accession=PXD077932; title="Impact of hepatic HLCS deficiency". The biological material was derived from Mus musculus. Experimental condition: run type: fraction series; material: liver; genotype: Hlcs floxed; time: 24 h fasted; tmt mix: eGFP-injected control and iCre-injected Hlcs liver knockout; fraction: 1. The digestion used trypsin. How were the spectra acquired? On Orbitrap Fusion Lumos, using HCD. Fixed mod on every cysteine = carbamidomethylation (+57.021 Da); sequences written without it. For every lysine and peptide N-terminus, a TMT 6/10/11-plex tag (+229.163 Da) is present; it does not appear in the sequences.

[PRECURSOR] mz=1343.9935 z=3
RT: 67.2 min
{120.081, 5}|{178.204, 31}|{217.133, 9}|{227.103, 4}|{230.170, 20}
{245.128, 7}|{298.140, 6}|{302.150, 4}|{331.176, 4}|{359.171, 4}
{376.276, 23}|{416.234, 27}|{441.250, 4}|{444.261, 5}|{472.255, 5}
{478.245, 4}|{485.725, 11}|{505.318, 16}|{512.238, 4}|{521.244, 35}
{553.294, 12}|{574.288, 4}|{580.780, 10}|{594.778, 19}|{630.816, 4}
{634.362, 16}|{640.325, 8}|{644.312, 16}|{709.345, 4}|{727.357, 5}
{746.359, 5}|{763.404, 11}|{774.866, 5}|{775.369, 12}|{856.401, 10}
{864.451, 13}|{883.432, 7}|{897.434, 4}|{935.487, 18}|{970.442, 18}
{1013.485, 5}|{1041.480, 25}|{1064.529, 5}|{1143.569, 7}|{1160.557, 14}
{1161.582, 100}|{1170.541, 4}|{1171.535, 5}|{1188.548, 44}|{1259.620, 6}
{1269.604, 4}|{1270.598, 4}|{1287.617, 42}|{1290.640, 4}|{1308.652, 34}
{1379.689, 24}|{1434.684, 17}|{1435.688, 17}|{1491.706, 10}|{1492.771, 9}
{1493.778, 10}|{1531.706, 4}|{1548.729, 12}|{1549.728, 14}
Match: ADHSSENAFVFGGPFLTDESSLLAFPEATEEEK
Confidence: almost certain, 99%
Alternative assignments: none
Modified residues: only the fixed ones
Calculated mass: 4028.9573 Da
Mass error: +0.3 ppm
Explained intensity: 89%
Cleavages seen: 23 of 32
Observed mass: 4028.959 Da
Order not shown by the fragments: A1-D2, P14-L22
Fragment ions:
{120.081, 5} "imm. F"|{178.204, 31} "?"|{217.133, 9} "int(PF-CO)"|{227.103, 4} "int(PE)"|{230.170, 20} "whole tag"
{245.128, 7} "int(PF)"|{298.140, 6} "int(PEA)"|{302.150, 4} "int(GPF)"|{331.176, 4} "?"|{359.171, 4} "int(FGGP)"
{376.276, 23} "y1"|{416.234, 27} "b2"|{441.250, 4} "?"|{444.261, 5} "?"|{472.255, 5} "?"
{478.245, 4} "?"|{485.725, 11} "b7++"|{505.318, 16} "y2"|{512.238, 4} "b8-H2O++"|{521.244, 35} "b8++"
{553.294, 12} "b3"|{574.288, 4} "int(PFLTD)"|{580.780, 10} "?"|{594.778, 19} "b9++"|{630.816, 4} "?"
{634.362, 16} "y3"|{640.325, 8} "b4"|{644.312, 16} "b10++"|{709.345, 4} "b5-H2O"|{727.357, 5} "b5"
{746.359, 5} "b12++"|{763.404, 11} "y4"|{774.866, 5} "b13++"|{775.369, 12} "?"|{856.401, 10} "b6"
{864.451, 13} "y5"|{883.432, 7} "?"|{897.434, 4} "?"|{935.487, 18} "y6"|{970.442, 18} "b7"
{1013.485, 5} "a8"|{1041.480, 25} "b8"|{1064.529, 5} "y7"|{1143.569, 7} "y8-H2O"|{1160.557, 14} "a9"
{1161.582, 100} "y8"|{1170.541, 4} "b9-H2O"|{1171.535, 5} "b9-H2O isotope"|{1188.548, 44} "b9"|{1259.620, 6} "a10"
{1269.604, 4} "b22++"|{1270.598, 4} "b10-NH3"|{1287.617, 42} "b10"|{1290.640, 4} "y9-H2O"|{1308.652, 34} "y9"
{1379.689, 24} "y10"|{1434.684, 17} "b11"|{1435.688, 17} "b11 isotope"|{1491.706, 10} "b12"|{1492.771, 9} "y11"
{1493.778, 10} "y11 isotope"|{1531.706, 4} "b13-NH3"|{1548.729, 12} "b13"|{1549.728, 14} "b13 isotope"